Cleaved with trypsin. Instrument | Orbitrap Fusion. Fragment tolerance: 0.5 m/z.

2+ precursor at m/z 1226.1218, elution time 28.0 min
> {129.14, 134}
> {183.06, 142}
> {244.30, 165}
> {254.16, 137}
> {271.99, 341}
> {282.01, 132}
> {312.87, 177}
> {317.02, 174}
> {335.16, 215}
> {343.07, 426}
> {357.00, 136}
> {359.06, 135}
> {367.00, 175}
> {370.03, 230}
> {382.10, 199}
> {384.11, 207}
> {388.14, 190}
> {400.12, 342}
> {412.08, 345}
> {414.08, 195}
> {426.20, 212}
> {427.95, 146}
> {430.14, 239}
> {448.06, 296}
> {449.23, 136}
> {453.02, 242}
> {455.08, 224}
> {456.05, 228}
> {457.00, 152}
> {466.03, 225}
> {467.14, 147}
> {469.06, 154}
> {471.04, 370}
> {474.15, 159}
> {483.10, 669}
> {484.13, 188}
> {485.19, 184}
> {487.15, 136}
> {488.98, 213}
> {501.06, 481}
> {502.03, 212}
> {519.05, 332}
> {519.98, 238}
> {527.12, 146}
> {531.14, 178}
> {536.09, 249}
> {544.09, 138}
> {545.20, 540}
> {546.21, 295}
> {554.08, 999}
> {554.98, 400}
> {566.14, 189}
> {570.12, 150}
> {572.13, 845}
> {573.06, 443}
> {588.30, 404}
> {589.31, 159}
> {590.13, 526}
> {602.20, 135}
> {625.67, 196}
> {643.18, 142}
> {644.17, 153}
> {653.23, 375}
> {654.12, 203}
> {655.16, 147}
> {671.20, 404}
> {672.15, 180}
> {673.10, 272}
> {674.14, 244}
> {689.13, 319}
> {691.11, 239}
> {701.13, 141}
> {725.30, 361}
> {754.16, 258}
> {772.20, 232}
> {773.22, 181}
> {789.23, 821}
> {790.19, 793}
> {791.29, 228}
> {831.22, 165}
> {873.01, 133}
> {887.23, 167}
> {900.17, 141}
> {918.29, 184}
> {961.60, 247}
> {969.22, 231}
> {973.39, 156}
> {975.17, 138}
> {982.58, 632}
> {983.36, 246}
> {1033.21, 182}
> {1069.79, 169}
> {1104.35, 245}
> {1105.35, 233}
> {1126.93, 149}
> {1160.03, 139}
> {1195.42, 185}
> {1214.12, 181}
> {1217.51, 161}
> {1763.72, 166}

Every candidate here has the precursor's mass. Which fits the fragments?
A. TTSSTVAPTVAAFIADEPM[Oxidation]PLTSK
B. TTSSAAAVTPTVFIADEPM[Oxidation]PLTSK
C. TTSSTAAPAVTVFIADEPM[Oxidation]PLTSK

Result: B, TTSSAAAVTPTVFIADEPM[Oxidation]PLTSK.

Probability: 99%
Peak assignments:
271.99: b3-18
317.02: y3-18
335.16: y3
359.06: b4-18
430.14: y4-18 or b5-18
448.06: b5 or y4
501.06: b6-18
502.03: b6-18 M+1
519.05: b6
527.12: y5-18
545.20: y5
572.13: b7-18
590.13: b7
671.20: b8-18
672.15: b8-18 M+1
689.13: b8
772.20: b9-18 or y7-17
789.23: y7
831.22: y15^2
887.23: b10
918.29: y8
1033.21: y9
1104.35: y10